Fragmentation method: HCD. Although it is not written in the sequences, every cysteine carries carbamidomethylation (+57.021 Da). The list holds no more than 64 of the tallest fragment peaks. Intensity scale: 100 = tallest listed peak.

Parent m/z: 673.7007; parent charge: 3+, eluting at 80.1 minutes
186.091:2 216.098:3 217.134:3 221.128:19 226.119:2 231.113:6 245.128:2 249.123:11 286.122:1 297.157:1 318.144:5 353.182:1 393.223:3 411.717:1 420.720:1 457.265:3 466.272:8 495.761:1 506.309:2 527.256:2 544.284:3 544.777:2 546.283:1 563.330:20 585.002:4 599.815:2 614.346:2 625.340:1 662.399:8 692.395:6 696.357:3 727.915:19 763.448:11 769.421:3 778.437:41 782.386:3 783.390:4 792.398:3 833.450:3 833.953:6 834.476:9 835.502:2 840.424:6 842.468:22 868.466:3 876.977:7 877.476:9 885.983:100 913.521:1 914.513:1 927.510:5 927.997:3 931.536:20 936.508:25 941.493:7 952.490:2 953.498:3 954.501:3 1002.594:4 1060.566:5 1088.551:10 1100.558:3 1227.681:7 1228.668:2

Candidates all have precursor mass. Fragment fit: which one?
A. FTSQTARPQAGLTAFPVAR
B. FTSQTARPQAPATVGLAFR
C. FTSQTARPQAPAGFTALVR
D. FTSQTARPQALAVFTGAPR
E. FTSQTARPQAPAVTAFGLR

B
Matched b and y ion counts: 14 for A, 20 for B, 16 for C, 14 for D and 17 for E.

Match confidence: 99%
Assigned peaks:
216.098	SQ internal
221.128	a2
226.119	PQ internal
231.113	b2-18
249.123	b2
297.157	PQA internal
318.144	b3-18
393.223	y3
457.265	y9-18^2+
466.272	y9^2+
506.309	y4
544.777	b10^2+
563.330	y5
614.346	y12^2+
662.399	y6
692.395	y13^2+
727.915	y14^2+
763.448	y7
778.437	y15^2+
792.398	b7
833.953	y16-17^2+
834.476	y8
842.468	y16^2+
876.977	y17-18^2+
877.476	y17-17^2+
885.983	y17^2+
913.521	y9-18
914.513	y9-17
927.510	y18-18^2+
927.997	y18-17^2+
931.536	y9
936.508	y18^2+
1088.551	b10
1227.681	y12